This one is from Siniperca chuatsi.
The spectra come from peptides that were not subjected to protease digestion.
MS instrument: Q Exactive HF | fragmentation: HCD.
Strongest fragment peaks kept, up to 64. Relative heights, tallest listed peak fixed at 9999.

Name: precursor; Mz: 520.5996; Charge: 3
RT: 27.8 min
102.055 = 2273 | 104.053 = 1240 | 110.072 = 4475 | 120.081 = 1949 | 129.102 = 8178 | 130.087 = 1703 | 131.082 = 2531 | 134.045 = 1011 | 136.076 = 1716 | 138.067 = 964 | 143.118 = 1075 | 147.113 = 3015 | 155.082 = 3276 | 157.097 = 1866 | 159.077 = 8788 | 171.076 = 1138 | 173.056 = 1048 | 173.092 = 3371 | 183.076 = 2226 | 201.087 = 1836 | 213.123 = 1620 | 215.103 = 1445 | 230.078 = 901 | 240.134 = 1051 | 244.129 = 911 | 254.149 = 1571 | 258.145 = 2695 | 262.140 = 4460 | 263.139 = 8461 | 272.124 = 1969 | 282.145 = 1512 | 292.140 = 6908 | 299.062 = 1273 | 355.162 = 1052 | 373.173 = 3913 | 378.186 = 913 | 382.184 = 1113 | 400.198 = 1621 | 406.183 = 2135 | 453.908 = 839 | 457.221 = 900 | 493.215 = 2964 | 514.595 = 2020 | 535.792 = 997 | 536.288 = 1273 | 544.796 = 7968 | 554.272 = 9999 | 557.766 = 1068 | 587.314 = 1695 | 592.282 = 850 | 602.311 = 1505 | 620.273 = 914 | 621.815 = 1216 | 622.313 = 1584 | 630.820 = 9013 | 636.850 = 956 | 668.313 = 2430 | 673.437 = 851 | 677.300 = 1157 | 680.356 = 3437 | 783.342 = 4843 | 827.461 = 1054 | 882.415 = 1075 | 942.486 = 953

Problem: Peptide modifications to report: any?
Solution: No, there is none to report.

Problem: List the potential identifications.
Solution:
* EAVGDWRKNIEDK (99%)

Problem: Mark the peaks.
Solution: 102.055 = a1+, 129.102 = y1-H2O+, 130.087 = y1-NH3+, 147.113 = y1+, 173.092 = a2+, 183.076 = b2-H2O+, 201.087 = b2+, 244.129 = y2-H2O+, 262.140 = y2+, 272.124 = int VGD, 282.145 = b3-H2O+, 373.173 = y3-H2O+, 453.908 = y11+++, 514.595 = parent-H2O+++, 535.792 = y8-H2O++, 536.288 = y8-NH3++, 544.796 = y8++, 602.311 = y9++, 621.815 = y10-H2O++, 622.313 = y10-NH3++, 630.820 = y10++, 680.356 = y11++, 942.486 = b8+